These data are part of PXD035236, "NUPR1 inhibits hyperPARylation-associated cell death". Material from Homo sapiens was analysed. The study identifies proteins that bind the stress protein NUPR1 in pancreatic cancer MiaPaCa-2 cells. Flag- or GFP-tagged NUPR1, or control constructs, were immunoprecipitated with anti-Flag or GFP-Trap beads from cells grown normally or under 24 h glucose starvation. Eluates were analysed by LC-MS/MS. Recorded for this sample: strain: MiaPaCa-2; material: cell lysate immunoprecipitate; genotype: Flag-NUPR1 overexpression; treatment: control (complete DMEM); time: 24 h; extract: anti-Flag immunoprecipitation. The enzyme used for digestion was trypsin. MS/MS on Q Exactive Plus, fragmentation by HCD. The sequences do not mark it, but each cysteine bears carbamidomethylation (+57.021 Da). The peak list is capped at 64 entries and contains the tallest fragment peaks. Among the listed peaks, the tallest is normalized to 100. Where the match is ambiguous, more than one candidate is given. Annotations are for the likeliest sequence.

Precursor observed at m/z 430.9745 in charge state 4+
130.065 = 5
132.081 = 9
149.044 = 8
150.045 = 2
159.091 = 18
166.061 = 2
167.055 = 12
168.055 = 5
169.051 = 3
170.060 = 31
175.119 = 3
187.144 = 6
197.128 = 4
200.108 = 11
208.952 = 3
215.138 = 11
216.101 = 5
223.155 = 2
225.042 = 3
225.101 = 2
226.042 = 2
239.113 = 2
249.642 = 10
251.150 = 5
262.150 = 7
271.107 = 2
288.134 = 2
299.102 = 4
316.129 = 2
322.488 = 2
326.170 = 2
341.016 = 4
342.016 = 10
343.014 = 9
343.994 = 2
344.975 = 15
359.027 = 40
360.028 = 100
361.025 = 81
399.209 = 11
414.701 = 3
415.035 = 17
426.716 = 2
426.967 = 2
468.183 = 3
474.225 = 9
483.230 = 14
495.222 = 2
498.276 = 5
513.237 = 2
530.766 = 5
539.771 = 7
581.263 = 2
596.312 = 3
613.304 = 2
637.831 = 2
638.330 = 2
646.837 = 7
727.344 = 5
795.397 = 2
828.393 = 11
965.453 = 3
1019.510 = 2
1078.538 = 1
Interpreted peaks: 159.091 is Imm-W | 175.119 is y1 | 200.108 is y3++ | 249.642 is y4++ | 262.150 is y2 | 288.134 is a2 | 316.129 is b2 | 322.488 is y8+++ | 399.209 is y3 | 414.701 is y7++ | 426.716 is precursor-NH3++++ | 426.967 is precursor-NH3++++ iso1 | 468.183 is int(HTND) | 474.225 is y8-H2O++ | 483.230 is y8++ | 498.276 is y4 | 530.766 is y9-H2O++ | 539.771 is y9++ | 596.312 is y10++ | 613.304 is y5 | 637.831 is y11-H2O++ | 638.330 is y11-H2O++ iso1 | 646.837 is y11++ | 727.344 is y6 | 828.393 is y7 | 965.453 is y8 | 1078.538 is y9
Assignment: WELTILHTNDVHSR 99%
Modifications: none; Chemical formula: C76H117N23O23; Theoretical neutral mass: 1719.8693 Da; Mass error: -0.2 ppm; Explained intensity: 27%; Backbone bonds with an ion: 12 of 13; Source protein: 5'-nucleotidase (NT5E, P21589); Species: Homo sapiens; Observed mass: 1719.869 Da; Cleavage: one end was not made by the enzyme; Residues whose order the peaks leave open: W1-E2